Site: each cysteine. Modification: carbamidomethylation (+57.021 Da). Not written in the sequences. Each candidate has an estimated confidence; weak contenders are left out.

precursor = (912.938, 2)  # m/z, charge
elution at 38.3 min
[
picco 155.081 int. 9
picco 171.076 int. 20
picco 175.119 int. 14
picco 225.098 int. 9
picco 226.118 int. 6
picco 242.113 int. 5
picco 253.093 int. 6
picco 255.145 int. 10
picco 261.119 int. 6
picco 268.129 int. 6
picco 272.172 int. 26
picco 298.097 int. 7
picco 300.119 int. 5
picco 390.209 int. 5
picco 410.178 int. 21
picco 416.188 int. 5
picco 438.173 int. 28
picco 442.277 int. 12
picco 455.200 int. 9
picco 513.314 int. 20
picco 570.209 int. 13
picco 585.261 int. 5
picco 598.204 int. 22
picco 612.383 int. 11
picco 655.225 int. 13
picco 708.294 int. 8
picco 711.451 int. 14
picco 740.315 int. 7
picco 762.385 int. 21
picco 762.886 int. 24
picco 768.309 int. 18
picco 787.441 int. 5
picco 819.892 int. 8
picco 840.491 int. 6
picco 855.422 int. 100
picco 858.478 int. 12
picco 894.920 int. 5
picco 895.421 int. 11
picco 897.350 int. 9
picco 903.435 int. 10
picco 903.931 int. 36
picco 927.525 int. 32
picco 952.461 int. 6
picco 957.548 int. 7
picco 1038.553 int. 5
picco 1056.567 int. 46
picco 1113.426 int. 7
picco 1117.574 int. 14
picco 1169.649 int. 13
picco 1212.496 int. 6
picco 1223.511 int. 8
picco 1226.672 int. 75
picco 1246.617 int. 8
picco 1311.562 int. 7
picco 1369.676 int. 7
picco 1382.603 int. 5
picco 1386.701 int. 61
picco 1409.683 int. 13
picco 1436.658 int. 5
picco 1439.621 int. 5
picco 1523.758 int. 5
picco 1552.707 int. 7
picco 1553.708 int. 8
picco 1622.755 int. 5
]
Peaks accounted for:
* 175.119 = y1
* 390.209 = y4
* 787.441 = y8
* 858.478 = y9
* 957.548 = y10
* 1117.574 = y11
* 1246.617 = y12
* 1409.683 = y13
* 855.422 = y16 2+
* 416.188 = b4
* 708.294 = b6
* 1223.511 = b11
* 903.931 = parent-H2O 2+
Putative peptide: DSGRYECVAANLVGSAR
Posterior probability: 99%
Chemical formula: C74H121N25O27S
Calculated monoisotopic mass: 1823.8584 Da
Backbone bonds with an ion: 10 of 16
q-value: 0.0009
Organism: Homo sapiens
Precursor neutral mass: 1823.861 Da
Probably mixed in: GQDHCGIESEVVAGIPR, 2+, precursor 912.44. Ions: y2 272.172, b4 438.173, y4 442.277, y5 513.314, b5 598.204, y6 612.383, b6 655.225, y7 711.451, b7 768.309, y8 840.491, b8 897.350, y9 927.525, y10 1056.567, b10 1113.426, y11 1169.649, b11 1212.496, y12 1226.672, b12 1311.562, b13 1382.603, y13 1386.701, b14 1439.621, y14 1523.758, b15 1552.707

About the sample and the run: Sample from Homo sapiens. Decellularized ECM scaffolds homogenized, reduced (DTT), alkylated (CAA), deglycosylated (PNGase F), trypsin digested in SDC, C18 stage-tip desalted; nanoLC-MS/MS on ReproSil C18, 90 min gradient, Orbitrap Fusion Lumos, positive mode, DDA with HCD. Cleaved with trypsin. Acquired on Orbitrap Fusion Lumos with HCD.